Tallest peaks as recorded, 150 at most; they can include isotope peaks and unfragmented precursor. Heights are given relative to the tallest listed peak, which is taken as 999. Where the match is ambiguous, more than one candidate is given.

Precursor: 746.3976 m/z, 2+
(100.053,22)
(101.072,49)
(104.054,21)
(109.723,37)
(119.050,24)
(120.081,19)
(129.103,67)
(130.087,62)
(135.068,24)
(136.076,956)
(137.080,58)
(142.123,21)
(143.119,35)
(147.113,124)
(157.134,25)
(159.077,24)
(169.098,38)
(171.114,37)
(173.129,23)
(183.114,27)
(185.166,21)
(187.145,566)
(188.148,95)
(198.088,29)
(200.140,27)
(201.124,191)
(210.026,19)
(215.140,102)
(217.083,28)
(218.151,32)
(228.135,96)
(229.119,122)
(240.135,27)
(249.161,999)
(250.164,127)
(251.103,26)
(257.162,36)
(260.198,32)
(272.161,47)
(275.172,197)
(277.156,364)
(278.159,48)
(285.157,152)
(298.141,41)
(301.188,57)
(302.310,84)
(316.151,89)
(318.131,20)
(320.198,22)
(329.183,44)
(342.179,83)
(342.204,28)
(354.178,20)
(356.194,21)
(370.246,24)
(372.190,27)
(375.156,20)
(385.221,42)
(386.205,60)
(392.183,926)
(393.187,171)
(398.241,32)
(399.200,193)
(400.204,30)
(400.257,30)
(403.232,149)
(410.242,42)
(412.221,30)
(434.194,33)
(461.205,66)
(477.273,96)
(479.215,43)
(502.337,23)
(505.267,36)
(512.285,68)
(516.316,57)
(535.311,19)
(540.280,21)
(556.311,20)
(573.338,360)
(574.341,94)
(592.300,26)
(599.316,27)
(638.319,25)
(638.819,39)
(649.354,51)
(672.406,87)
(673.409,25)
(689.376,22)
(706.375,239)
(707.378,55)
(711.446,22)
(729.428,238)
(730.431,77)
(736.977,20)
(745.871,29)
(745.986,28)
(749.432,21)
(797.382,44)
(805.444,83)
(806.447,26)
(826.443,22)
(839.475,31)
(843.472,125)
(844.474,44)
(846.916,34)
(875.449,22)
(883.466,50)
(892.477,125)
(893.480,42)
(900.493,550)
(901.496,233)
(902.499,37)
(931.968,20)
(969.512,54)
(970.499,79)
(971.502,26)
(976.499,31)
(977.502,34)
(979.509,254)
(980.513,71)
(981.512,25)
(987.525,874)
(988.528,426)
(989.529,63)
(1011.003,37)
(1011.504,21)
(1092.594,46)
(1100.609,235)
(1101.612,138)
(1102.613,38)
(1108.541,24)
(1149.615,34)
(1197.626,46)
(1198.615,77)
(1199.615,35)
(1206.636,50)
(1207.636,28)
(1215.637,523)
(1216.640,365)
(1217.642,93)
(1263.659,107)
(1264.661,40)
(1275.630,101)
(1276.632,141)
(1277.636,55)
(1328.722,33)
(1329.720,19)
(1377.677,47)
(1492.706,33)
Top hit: YLDLSGNGVGLQGAK
Assignment confidence: 0.99
Alternatives: -
Molecular formula: C65H106N18O22
Calculated monoisotopic mass: 1490.7729 Da
Error: +5.2 ppm
Intensity explained: 69%
Bond coverage: 14 of 14
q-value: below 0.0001
Organism: Bos taurus
Precursor neutral mass: 1490.781 Da
Order not fixed by the main ion series: none
Peak annotations: 101.072 Imm-Q | 129.103 y1-H2O | 130.087 y1-NH3 | 136.076 Imm-Y | 137.080 Imm-Y+i | 143.119 internal-GL-CO | 147.113 y1 | 171.114 internal-GL | 200.140 y2-H2O | 201.124 y2-NH3 | 218.151 y2 | 229.119 internal-LD | 249.161 a2 | 250.164 a2+i | 257.162 y3-H2O | 275.172 y3 | 277.156 b2 | 278.159 b2+i | 298.141 internal-DLS-H2O | 316.151 internal-DLS | 342.204 internal-LDL | 356.194 internal-GLQG | 372.190 internal-LSGN | 385.221 y4-H2O | 386.205 y4-NH3 | 392.183 b3 | 393.187 b3+i | 398.241 internal-VGLQ | 403.232 y4 | 477.273 a4 | 505.267 b4 | 516.316 y5 | 556.311 y6-NH3 | 573.338 y6 | 574.341 y6+i | 592.300 b5 | 599.316 y13-H2O^2 | 672.406 y7 | 673.409 y7+i | 729.428 y8 | 730.431 y8+i | 826.443 y9-NH3 | 843.472 y9 | 844.474 y9+i | 883.466 y10-NH3 | 900.493 y10 | 901.496 y10+i | 902.499 y10+2i | 969.512 y11-H2O | 970.499 y11-NH3 | 971.502 y11-NH3+i | 987.525 y11 | 988.528 y11+i | 989.529 y11+2i | 1100.609 y12 | 1101.612 y12+i | 1102.613 y12+2i | 1197.626 y13-H2O | 1198.615 y13-NH3 | 1199.615 y13-NH3+i | 1215.637 y13 | 1216.640 y13+i | 1217.642 y13+2i | 1328.722 y14 | 1329.720 y14+i

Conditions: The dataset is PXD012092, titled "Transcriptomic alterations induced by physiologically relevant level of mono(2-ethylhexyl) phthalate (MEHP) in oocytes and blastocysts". The sample is from Bos taurus. Sample details: material: in vitro matured oocytes (pool of 200). Proteins were digested with trypsin. Instrument used: Q Exactive.